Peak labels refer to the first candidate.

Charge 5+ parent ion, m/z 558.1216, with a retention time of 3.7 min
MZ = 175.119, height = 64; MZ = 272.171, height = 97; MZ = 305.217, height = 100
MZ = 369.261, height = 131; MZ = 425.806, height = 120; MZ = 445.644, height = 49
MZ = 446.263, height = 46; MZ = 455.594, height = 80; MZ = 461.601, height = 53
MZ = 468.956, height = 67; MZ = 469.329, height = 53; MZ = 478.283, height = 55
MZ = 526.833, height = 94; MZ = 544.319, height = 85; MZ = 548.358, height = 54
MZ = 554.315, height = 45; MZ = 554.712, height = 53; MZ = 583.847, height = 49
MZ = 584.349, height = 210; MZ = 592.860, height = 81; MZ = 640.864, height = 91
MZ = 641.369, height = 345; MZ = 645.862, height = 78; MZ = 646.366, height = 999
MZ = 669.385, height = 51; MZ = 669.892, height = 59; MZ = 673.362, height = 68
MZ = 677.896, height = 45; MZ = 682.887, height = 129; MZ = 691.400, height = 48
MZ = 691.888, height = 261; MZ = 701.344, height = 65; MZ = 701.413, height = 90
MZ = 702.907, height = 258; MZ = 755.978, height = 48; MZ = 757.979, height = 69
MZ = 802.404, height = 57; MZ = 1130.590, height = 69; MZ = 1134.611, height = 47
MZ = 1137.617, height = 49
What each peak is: 175.12 -> y1; 544.32 -> y4; 673.36 -> y5; 802.40 -> y6; 646.37 -> y8^2; 702.91 -> y9^2; 369.26 -> b1^2; 425.81 -> b2^2; 526.83 -> b4^2; 584.35 -> b5^2; 641.37 -> b6^2; 691.89 -> b7^2; 682.89 -> b7-H2O^2; 554.71 -> precursor-NH3^5
Candidate: (tmtpro)-K(tmtpro)LSDDNTIGK(tmtpro)EEIQQR, 99%
Formula: C101[13C]21H207N27[15N]6O39; Theoretical neutral mass: 2785.5756 Da; Precursor error: -1.4 ppm; Intensity explained: 64%; Bonds covered: 11 of 15; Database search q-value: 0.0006; Protein match: Spectrin alpha chain, non-erythrocytic 1 (SPTAN1, Q13813); Protein's organism: Homo sapiens

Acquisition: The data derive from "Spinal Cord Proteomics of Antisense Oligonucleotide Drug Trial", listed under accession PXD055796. The sample material stems from Homo sapiens. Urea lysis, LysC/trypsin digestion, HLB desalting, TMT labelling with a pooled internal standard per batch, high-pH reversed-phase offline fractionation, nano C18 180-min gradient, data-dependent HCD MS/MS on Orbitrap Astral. Digestion protease: trypsin. Instrument: Orbitrap Astral (fragmentation by HCD).